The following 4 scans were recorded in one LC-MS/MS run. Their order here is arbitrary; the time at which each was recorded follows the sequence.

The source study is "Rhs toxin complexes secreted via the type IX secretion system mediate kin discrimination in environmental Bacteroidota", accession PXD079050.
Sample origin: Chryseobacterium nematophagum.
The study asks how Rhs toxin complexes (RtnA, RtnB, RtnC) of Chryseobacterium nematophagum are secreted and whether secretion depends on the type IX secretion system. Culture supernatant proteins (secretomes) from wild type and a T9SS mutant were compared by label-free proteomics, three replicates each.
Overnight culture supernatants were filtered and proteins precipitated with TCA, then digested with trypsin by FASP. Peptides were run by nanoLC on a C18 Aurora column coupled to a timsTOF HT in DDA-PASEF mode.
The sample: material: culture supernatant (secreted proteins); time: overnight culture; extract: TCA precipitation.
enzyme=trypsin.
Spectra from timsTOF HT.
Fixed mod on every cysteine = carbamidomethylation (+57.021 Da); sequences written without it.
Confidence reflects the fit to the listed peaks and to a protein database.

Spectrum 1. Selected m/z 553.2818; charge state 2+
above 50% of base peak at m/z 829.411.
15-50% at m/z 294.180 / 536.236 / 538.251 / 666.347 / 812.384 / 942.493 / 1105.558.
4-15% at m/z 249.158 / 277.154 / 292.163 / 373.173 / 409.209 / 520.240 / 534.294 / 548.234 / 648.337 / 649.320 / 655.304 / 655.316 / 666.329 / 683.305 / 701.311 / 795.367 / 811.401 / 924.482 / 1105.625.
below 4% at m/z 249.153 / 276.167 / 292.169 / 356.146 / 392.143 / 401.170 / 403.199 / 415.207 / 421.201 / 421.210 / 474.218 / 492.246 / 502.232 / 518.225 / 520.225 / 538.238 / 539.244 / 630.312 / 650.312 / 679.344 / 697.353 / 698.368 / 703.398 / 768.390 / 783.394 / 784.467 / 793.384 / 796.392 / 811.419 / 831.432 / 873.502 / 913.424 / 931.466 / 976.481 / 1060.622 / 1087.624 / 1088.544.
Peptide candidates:
#1 YLYKEDFK, 99%
Fragment annotation:
249.16	a(2)
277.15	b(2)
292.16	int. YK
294.18	y(2)
373.17	int. KED
392.14	int. EDF
403.20	int. YKE-H2O
409.21	y(3)
415.21	y(6)^2
421.21	int. YKE
520.24	y(4)-H2O
534.29	int. LYKE
536.24	int. YKED
538.25	y(4)
648.34	y(5)-H2O
649.32	y(5)-NH3
666.35	y(5)
679.34	b(5)-H2O
697.35	b(5)
811.40	y(6)-H2O
812.38	b(6)
829.41	y(6)
924.48	y(7)-H2O
942.49	y(7)
1105.56	parent
Eluted at 32.7 min

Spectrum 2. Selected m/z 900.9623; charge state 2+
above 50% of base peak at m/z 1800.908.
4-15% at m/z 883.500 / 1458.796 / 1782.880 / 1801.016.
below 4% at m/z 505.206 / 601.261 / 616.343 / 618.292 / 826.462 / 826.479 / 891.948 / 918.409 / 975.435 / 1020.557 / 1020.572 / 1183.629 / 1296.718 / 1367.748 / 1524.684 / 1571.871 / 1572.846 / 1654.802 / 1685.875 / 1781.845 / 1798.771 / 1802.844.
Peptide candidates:
#1 DNGFAIYHGPINQNLK, 99%
Fragment annotation:
505.21	b(5)
601.26	b(6)-NH3
616.34	y(5)
618.29	b(6)
826.48	y(7)
883.50	y(8)
891.95	parent-H2O^2
918.41	b(8)
975.44	b(9)
1020.56	y(9)
1183.63	y(10)
1296.72	y(11)
1367.75	y(12)
1524.68	b(14)-NH3
1654.80	b(15)
1685.88	y(15)
1800.91	parent
Eluted at 40.7 min

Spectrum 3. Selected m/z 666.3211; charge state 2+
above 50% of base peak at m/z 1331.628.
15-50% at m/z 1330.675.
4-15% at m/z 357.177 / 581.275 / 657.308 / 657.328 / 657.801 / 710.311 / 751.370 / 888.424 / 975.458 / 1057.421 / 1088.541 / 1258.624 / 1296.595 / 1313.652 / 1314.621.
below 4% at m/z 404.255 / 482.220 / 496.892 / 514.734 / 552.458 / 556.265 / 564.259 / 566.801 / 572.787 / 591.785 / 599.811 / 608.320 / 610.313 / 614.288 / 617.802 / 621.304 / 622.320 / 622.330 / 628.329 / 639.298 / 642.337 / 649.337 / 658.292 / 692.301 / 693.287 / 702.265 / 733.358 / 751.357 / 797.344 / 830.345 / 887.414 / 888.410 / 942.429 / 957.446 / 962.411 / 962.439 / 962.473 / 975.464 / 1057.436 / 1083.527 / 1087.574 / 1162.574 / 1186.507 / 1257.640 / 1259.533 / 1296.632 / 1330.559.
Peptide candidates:
#1 NELSHQ(deam)SMEKK, 99%
Fragment annotation:
357.18	b(3)
404.26	y(3)
622.32	y(5)
657.31	parent-H2O^2
657.80	parent-NH3^2
692.30	b(6)-H2O
693.29	b(6)-NH3
710.31	b(6)
733.36	y(6)-H2O
751.37	y(6)
797.34	b(7)
888.42	y(7)
957.45	y(8)-H2O
975.46	y(8)
1057.42	b(9)
1088.54	y(9)
1331.63	parent
Eluted at 16.7 min

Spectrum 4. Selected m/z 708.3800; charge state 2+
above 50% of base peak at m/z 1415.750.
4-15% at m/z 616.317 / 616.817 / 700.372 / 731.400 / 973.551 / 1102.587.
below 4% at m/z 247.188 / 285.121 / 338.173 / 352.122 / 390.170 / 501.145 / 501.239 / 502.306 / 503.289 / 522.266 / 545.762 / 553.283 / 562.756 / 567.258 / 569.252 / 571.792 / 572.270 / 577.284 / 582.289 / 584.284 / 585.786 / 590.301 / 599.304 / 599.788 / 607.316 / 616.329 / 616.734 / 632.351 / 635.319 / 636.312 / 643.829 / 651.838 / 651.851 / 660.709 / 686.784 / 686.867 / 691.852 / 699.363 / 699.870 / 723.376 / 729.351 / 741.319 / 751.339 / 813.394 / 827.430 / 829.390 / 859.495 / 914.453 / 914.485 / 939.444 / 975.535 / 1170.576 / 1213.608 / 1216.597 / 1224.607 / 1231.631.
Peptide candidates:
#1 LAEQ(deam)NKTQQQVK, 98%
Fragment annotation:
502.31	y(4)
577.28	b(10)-NH3^2
585.79	b(10)^2
607.32	y(10)-H2O^2
616.32	y(10)^2
616.82	y(10)^2 isotope
635.32	b(11)^2
651.84	y(11)^2
699.36	parent-H2O^2
699.87	parent-NH3^2
731.40	y(6)
859.50	y(7)
914.45	b(8)
973.55	y(8)
1102.59	y(9)
1170.58	b(10)
1213.61	y(10)-H2O
1231.63	y(10)
1415.75	parent
Eluted at 16.7 min